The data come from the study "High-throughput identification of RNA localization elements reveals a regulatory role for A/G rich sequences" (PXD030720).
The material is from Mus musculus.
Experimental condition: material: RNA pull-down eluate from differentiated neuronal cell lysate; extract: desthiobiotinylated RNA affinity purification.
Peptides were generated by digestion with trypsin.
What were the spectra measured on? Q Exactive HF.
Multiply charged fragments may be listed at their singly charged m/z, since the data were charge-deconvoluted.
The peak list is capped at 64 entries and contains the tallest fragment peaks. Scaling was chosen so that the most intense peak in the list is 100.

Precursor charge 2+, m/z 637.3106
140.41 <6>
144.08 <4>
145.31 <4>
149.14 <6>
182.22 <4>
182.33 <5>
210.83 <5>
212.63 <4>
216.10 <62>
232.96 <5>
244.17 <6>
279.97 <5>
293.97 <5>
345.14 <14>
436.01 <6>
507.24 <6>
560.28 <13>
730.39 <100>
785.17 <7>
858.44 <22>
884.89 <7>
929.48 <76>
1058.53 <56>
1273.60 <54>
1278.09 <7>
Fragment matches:
| m/z | ion |
|---|---|
| 560.28 | y4 |
| 730.39 | y6 |
| 858.44 | y7 |
| 929.48 | y8 |
| 1058.53 | y9 |
| 216.10 | b2 |
| 345.14 | b3 |
Matches: {"SQEAQGLQEQR": "99%"}
Mods: none; Mass error: +0.6 ppm; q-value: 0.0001; Protein match: Golgin subfamily A member 2 (Golga2, Q921M4); Protein positions: 602-612; Precursor neutral mass: 1272.607 Da